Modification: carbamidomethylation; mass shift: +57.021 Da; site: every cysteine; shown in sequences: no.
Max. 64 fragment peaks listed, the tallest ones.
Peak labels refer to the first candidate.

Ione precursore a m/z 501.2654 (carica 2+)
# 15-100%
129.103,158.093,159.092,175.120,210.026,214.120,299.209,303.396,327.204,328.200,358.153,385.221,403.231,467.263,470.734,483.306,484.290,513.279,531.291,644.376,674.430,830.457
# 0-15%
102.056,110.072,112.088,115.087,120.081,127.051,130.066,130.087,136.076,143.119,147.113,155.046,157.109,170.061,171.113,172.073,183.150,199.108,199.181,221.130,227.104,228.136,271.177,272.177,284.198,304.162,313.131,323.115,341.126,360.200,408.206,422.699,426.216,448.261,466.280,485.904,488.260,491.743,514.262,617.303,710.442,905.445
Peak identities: 102.06 imm E; 112.09 imm R-NH3; 155.05 b2-NH3; 157.11 y1-H2O; 158.09 y1-NH3; 159.09 imm W; 172.07 b2; 175.12 y1; 228.14 int(QV); 304.16 y2; 341.13 b3-NH3; 358.15 b3; 385.22 y3-H2O; 403.23 y3; 513.28 y4-H2O; 514.26 y4-NH3; 531.29 y4; 644.38 y5; 830.46 y6
Rank 1: GNWIQVER, probability 99%
PTMs: none; Elemental formula: C44H68N14O13; Intensity explained: 49%; Bonds covered: 6 of 7; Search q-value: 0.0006; Neutral mass: 1000.516 Da

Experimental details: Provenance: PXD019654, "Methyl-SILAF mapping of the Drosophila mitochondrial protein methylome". The origin of the sample is Drosophila melanogaster. The peptides result from digestion with trypsin. Fragmentation used: HCD.